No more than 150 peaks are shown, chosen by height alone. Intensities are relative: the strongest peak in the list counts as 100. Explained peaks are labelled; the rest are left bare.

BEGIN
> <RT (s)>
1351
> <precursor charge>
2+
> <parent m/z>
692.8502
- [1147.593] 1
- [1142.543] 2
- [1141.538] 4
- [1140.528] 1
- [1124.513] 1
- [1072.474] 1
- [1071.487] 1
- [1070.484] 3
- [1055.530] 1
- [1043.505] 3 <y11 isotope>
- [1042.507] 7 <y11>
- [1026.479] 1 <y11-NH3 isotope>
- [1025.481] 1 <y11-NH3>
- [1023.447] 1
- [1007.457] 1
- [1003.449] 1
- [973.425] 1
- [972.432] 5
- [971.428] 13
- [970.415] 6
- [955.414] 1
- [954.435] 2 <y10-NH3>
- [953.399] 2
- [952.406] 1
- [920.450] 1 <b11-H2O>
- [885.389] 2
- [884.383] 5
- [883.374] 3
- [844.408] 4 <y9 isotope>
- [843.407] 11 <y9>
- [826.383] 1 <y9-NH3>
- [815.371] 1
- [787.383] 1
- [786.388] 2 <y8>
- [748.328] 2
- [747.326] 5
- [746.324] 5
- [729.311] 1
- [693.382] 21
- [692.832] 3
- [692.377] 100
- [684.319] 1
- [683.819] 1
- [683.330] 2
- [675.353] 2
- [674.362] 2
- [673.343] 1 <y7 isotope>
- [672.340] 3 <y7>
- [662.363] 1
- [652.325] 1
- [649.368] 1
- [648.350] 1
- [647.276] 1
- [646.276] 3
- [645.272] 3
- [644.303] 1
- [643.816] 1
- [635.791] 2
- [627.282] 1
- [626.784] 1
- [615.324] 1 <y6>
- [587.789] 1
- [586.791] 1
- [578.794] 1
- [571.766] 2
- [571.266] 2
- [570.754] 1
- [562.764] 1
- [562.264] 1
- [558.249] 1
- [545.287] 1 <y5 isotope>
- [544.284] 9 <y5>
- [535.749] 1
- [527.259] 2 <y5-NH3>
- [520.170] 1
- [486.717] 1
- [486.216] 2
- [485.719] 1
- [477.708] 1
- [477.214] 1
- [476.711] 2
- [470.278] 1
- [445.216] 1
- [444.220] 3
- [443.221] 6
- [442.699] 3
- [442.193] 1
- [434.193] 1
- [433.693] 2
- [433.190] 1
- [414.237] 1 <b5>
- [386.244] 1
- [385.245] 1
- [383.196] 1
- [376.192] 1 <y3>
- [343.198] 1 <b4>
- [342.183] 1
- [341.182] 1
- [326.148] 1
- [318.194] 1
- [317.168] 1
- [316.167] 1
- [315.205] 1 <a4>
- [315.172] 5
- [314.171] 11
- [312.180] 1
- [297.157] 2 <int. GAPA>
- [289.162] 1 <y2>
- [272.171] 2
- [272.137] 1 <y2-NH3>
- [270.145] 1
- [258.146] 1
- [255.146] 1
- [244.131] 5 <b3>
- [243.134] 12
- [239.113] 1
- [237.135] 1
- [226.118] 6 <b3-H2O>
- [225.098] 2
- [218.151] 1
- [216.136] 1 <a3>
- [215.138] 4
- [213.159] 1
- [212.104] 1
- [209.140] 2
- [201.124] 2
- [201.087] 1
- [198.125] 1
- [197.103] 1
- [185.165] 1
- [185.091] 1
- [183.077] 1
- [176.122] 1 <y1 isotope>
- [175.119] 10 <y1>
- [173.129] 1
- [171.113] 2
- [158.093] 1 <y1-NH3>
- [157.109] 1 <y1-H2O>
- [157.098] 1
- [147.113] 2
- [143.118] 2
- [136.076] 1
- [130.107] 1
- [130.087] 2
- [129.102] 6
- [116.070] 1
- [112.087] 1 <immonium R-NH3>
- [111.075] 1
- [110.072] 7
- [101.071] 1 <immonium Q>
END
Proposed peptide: GSVVAQGNGAPASNR - 0.99
Monoisotopic mass: 1383.6855 Da | Cleavages seen: 11 of 14 | Protein match: Adiponectin receptor protein 1 (ADIPOR1, Q96A54) | Residues: 6-20 | Neutral mass: 1383.686 Da | Order not fixed by the main ion series: G1-V3, P11-A12
Likely also present: LEAVSHTSDMHR (2+), giving 243.134 b2, 312.180 y2, 314.171 b3, 443.221 y3, 558.249 y4, 746.324 y6, 970.415 y8, 1140.528 y10

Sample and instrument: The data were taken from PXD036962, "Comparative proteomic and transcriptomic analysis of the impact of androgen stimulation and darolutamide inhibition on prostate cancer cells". Sample species: Homo sapiens. Experimental condition: strain: VCaP; material: prostate cancer cell line. The protease used was trypsin. Instrument and fragmentation method: Q Exactive Plus, HCD.